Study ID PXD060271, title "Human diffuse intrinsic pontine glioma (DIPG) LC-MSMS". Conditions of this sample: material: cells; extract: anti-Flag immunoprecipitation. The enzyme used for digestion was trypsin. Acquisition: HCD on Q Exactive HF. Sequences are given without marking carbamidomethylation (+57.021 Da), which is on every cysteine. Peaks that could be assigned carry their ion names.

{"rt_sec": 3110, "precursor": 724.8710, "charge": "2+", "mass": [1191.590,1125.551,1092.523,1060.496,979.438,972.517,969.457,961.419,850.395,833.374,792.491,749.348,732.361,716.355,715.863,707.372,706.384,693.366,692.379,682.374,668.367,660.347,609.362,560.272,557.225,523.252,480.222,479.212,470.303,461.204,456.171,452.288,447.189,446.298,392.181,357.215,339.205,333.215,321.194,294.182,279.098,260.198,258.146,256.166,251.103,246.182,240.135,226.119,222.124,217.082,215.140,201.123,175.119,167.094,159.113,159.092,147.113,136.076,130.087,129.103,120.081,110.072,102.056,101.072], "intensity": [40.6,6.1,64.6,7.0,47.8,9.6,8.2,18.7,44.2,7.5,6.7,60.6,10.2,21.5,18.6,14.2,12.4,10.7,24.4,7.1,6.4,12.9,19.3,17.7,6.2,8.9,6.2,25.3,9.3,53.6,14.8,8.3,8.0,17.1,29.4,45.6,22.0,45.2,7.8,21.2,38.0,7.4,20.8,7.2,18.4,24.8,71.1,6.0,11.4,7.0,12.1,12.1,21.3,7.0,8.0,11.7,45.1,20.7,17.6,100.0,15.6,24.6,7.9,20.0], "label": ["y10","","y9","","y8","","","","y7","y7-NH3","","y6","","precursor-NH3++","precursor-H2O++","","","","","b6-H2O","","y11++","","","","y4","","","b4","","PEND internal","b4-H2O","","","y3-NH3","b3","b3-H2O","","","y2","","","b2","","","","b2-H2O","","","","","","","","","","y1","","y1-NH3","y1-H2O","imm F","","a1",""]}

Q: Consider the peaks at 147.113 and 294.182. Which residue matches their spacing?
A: Gap of 147.069 observed, consistent with residue mass 147.068 for phenylalanine (F).

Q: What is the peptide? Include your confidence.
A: EKVIETPENDFK
Conf.: 0.99

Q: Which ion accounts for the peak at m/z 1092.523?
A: The peak at m/z 1092.523 comes from y9, that is, the last 9 residues (IETPENDFK), charge 1+.

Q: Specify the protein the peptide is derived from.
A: Nuclear speckle splicing regulatory protein 1 (NSRP1, Q9H0G5), residues 270 to 281.

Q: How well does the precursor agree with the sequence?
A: Compared with the calculated m/z (724.8670), the error amounts to +5.5 ppm.

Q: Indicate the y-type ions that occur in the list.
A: y1, y2, y4, y6, y7, y8, y9, y10 and y11.